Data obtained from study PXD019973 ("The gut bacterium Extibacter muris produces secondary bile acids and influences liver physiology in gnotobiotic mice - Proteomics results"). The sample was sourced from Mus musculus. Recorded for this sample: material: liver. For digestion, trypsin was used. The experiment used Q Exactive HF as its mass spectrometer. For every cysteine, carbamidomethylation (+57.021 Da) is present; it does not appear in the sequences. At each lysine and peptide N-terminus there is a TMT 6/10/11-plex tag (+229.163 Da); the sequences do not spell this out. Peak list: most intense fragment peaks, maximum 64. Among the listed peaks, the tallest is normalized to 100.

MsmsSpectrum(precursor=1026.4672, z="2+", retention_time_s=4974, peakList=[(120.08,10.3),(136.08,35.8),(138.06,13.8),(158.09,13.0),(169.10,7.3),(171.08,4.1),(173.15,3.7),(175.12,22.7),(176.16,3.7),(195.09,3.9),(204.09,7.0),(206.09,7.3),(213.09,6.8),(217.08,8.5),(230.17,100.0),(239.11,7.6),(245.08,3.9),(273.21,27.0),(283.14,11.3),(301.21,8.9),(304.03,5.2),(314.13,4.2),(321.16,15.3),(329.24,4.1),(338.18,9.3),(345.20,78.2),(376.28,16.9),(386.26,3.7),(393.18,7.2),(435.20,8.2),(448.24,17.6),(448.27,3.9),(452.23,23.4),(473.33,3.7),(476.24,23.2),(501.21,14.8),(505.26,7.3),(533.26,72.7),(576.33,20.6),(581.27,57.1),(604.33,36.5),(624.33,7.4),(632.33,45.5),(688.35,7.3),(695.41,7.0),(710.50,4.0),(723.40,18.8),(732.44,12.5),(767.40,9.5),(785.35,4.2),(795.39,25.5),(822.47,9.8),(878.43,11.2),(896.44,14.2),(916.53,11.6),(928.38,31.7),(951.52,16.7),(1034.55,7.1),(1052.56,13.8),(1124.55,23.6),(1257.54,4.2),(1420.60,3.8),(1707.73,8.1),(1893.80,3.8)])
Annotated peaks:
230.17,tag ion
345.20,b1
533.26,b3
581.27,y4
632.33,b4
604.33,a4
136.08,Imm-Y
928.38,y7
795.39,b5
1124.55,b8
452.23,y3
476.24,b2
175.12,y1
448.24,a2
321.16,y2-NH3
896.44,b6
158.09,y1-NH3
878.43,b6-H2O
767.40,a5
338.18,y2
217.08,TD internal
435.20,y3-NH3
1707.73,y14
505.26,a3
1257.54,y10
245.08,DE internal
1420.60,y11
Proposed peptides:
1) DMGVYTLDMTDENYR (confidence 99%)
PTMs: only the fixed ones; Explained intensity: 68%; Bonds covered: 11 of 14; Species: Mus musculus; Neutral mass: 2050.920 Da
Another precursor seems to contribute: AFQFVETHGEVCPANWTPESPTIKPSPTASK (4+, m/z 1026.04): y1 376.28, b2 448.27, b3 576.33, b4 723.40, y5 732.44, b5 822.47, y7 916.53, b6 951.52, b7 1052.56